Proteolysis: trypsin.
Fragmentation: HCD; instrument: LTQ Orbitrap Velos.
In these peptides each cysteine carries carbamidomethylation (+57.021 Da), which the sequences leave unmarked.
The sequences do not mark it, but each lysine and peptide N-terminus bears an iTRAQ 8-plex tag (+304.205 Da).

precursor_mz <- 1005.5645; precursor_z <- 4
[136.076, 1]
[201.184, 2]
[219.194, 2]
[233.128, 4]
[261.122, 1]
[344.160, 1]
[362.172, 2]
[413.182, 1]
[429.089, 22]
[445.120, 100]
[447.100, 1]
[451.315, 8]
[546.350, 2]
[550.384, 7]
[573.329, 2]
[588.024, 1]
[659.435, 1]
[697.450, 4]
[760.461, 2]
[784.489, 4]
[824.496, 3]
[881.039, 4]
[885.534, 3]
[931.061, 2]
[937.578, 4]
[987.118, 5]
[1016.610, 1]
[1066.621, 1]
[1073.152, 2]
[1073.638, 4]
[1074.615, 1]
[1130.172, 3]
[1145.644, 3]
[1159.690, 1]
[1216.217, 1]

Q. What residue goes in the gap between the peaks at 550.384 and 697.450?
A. It works out to 147.066, which fits phenylalanine (F) (residue mass 147.068).

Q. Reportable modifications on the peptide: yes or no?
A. No.

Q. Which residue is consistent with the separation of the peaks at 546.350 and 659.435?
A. They sit 113.085 apart, and that matches leucine or isoleucine (L/I) (residue mass 113.084).

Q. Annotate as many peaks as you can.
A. 451.315 y1, 550.384 y2, 697.450 y3, 784.489 y4, 885.534 y5, 1145.644 y7, 573.329 y7^2+, 546.350 b2, 659.435 b3, 1016.610 b6, 760.461 b8^2+, 824.496 b9^2+, 881.039 b10^2+, 937.578 b11^2+, 987.118 b12^2+, 1073.152 b14^2+, 344.160 int PYT-H2O, 362.172 int PYT, 136.076 imm Y, 1073.638 b14^2+ 13C

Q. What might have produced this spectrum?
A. QIIVEEAKQILVGDIGDTVEDPYTSFVK - near certain

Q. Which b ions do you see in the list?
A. b2, b3, b6, b8, b9, b10, b11, b12 and b14.